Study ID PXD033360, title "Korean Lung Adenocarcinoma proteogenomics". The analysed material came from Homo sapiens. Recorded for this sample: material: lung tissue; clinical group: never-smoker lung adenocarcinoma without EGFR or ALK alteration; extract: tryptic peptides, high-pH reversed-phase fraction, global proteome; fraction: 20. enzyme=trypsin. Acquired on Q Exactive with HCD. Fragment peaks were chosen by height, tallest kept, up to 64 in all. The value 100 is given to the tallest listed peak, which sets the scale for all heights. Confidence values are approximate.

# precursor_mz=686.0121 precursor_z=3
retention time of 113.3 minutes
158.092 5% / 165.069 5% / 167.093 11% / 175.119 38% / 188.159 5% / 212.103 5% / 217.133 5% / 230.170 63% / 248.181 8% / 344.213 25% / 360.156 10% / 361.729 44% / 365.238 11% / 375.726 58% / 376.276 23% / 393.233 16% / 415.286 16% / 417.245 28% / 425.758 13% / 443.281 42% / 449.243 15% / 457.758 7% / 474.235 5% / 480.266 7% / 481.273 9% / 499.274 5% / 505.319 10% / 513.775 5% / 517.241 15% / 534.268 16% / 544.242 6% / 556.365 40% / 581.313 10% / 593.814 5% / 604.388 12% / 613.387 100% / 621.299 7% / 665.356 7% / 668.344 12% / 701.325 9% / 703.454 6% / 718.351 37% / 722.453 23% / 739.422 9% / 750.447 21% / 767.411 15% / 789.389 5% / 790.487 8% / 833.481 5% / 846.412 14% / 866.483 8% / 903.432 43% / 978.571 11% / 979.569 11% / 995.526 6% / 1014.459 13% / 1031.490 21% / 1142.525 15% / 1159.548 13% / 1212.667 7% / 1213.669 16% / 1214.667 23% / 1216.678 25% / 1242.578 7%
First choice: (tmt)-NVLGHM(ox)QQGGAPSPFDR (0.99)
Chemical formula: C85[13C]4H139N26[15N]O27S; Cleavages seen: 14 of 16; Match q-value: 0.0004; Protein: ATP-dependent 6-phosphofructokinase, platelet type (PFKP, Q01813); Organism: Homo sapiens; Precursor neutral mass: 2055.014 Da; Residues the ladder does not order: P14-D16
Assigned peaks: 158.09 y(1)-NH3; 175.12 y(1); 230.17 whole tag; 344.21 b(1); 360.16 internal PFD; 375.73 b(5)++; 415.29 a(2); 443.28 b(2); 449.24 b(6)++; 517.24 y(4)-NH3; 534.27 y(4); 544.24 internal PSPFD; 556.37 b(3); 613.39 b(4); 621.30 y(5); 701.33 y(6)-NH3; 718.35 y(6); 722.45 a(5); 750.45 b(5); 789.39 y(7); 833.48 b(6)-CH4SO; 846.41 y(8); 903.43 y(9); 1014.46 y(10)-NH3; 1031.49 y(10); 1142.53 y(11)-NH3; 1159.55 y(11); 1242.58 y(12)-CH4SO